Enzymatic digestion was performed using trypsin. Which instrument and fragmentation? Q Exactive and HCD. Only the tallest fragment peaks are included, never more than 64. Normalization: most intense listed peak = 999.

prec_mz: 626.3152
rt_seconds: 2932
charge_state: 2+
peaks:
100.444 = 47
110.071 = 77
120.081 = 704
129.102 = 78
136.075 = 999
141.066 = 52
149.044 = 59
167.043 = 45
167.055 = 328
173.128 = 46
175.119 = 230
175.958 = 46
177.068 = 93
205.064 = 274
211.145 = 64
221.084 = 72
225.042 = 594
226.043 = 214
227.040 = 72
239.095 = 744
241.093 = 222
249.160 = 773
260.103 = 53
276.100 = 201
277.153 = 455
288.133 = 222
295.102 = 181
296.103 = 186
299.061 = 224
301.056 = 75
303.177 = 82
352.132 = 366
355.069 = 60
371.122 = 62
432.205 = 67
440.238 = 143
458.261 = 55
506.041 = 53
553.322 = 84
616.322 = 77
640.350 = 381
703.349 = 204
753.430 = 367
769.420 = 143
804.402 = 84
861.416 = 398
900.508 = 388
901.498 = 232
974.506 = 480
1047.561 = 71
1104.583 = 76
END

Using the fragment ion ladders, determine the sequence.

A precursor at m/z 626.3152 with charge 2+ means a neutral mass of 1250.616 Da.

Starting from water plus a proton (19.018), the y series reads from the C-terminus:
y1 175.119: +156.101 = R
y2 303.177: +128.058 = Q
y3 440.238: +137.061 = H
y4 553.322: +113.084 = L/I
y5 640.350: +87.028 = S
y6 753.430: +113.080 = L/I
y7 900.508: +147.078 = F
y8 1047.561: +147.053 = F
y9 1104.583: +57.022 = G
Step from the final y ion to the whole peptide (MH+): 147.04 = M(+15.99)

Take a proton (1.007) as the start and read the b series from the N-terminus:
b2 205.064: +204.057 = perhaps G + M(+15.99) (order unknown)
b3 352.132: +147.068 = F

Record: peptide M(+15.99)GFFLSLHQR, matched; mass 1250.623 Da, calculated. The mass differences alone cannot distinguish L from I.

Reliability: 0.90
Peak annotations:
110.071	H immonium
120.081	F immonium
141.066	b2-CH4SO
175.119	y1
177.068	a2
205.064	b2
288.133	b3-CH4SO
303.177	y2
352.132	b3
440.238	y3
553.322	y4
640.350	y5
753.430	y6
900.508	y7
1047.561	y8
1104.583	y9